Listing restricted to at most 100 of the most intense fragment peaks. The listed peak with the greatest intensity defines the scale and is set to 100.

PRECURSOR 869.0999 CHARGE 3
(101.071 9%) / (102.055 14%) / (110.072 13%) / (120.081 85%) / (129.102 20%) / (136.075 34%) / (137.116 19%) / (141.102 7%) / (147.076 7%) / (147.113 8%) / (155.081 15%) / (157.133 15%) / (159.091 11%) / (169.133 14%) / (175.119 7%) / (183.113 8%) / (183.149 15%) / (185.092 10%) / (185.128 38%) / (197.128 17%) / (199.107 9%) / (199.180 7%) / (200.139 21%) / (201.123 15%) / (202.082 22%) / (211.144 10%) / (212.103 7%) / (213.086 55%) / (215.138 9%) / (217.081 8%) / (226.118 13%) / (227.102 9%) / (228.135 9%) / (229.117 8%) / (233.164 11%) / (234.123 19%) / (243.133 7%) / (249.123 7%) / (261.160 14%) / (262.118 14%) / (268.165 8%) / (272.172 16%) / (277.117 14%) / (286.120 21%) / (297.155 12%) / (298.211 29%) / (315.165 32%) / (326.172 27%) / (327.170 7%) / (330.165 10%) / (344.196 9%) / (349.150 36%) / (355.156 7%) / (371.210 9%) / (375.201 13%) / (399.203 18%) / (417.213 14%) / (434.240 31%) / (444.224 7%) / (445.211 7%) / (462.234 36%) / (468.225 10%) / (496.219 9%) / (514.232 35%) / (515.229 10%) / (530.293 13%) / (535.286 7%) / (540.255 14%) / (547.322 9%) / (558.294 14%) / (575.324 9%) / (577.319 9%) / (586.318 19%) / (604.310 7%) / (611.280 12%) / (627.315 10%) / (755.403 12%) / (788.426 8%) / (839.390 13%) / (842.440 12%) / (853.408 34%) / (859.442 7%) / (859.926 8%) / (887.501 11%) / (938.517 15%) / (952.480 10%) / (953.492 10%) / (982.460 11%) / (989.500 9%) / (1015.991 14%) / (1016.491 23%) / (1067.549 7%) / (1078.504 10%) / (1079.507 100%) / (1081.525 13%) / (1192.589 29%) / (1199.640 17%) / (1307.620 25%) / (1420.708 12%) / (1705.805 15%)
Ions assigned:
110.072	imm. H
120.081	imm. F
183.113	b2-H2O
185.128	y1
201.123	b2
268.165	int LPG
286.120	int PGM
297.155	b3-H2O
298.211	y2
315.165	b3
326.172	int LPD
349.150	int SNF
375.201	int NFL
399.203	int LPGM
434.240	a4
444.224	b4-H2O
445.211	b4-NH3
462.234	b4
514.232	int PGMID
540.255	y10^2
547.322	a5
558.294	b5-NH3
575.324	b5
586.318	y5
627.315	int PGMIDL
853.408	y16^2
982.460	y9
1015.991	y19^2
1016.491	y19^2 M+1
1079.507	y10
1192.589	y11
1307.620	y12
1420.708	y13
1705.805	y16
Call: LSNFLPDLPGMIDLPGSHDNSSLR[+10.0083] (secure, 99%)
Modified residues: a heavy SILAC label on R24; Calculated monoisotopic mass: 2604.2882 Da; Intensity explained: 50%; Bonds covered: 13 of 23; Source protein: Mediator of RNA polymerase II transcription subunit 19 (MED19, A0JLT2); Organism: Homo sapiens

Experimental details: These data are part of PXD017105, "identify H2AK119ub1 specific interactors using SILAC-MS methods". Sampled organism(s): Homo sapiens. The sample: strain: HEK293T; material: nuclear extract pull-down; extract: mononucleosome pull-down, in-gel digest; bait: H2AK119ub1 mononucleosome and unmodified H2A mononucleosome mixed. Protein cleavage by trypsin. For these measurements the instrument was Q Exactive and fragmentation was done by HCD.